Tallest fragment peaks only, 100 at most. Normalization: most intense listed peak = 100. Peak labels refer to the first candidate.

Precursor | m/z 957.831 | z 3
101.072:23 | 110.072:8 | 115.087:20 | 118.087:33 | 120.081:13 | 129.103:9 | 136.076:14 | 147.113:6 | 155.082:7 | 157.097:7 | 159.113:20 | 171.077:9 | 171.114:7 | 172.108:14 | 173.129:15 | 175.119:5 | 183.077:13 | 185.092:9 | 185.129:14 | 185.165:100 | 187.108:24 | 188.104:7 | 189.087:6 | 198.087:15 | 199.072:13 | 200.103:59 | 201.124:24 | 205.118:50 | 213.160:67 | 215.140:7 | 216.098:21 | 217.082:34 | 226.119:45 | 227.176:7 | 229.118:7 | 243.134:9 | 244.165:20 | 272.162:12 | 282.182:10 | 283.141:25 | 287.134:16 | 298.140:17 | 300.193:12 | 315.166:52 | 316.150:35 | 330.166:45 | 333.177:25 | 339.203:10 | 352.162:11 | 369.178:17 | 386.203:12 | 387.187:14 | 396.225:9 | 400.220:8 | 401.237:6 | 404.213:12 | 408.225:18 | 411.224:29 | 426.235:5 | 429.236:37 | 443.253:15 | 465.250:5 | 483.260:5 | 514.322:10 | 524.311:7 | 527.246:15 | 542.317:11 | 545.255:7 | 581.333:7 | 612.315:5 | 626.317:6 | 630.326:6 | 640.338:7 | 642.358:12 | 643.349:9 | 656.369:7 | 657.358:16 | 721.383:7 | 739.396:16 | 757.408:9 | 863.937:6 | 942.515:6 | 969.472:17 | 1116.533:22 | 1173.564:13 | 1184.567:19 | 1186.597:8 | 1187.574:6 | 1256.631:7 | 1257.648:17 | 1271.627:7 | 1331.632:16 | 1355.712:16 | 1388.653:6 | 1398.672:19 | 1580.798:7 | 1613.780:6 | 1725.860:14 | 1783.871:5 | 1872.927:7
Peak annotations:
  118.087 y1
  205.118 y2
  333.177 y3
  404.213 y4
  942.515 y9
  213.160 b2
  300.193 b3
  429.236 b4
  542.317 b5
  757.408 b8
  1725.860 b16
  1872.927 b17
  187.108 y2-H2O
  315.166 y3-H2O
  316.150 y3-NH3
  386.203 y4-H2O
  387.187 y4-NH3
  282.182 b3-H2O
  411.224 b4-H2O
  524.311 b5-H2O
  581.333 b6-H2O
  739.396 b8-H2O
  185.165 a2
  401.237 a4
  514.322 a5
  198.087 int GSA-H2O
  216.098 int GSA
  272.162 int SLA
  283.141 int GPQ
  287.134 int AQS
  298.140 int APE
  330.166 int SEL
  339.203 int PQL
  396.225 int GPQL
  400.220 int SLAQ
  426.235 int PQLS
  101.072 imm. Q
  110.072 imm. H
  120.081 imm. F
  136.076 imm. Y
Peptide call: LVSELGSAPESIHYELFGPQLSLAQSV
ID confidence: fairly high
Mods: none
Intensity explained: 53%
Bonds covered: 12 of 26
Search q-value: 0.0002
Protein match: Flavohemoprotein (hmp, P49852)
Protein's organism: Bacillus subtilis
Measured neutral mass: 2870.471 Da

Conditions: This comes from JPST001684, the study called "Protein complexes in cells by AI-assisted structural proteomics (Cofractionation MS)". Derived from Bacillus subtilis subsp. subtilis str. 168. Experimental condition: strain: 168. The proteins underwent trypsin digestion. Mass spectrometer used: Q Exactive.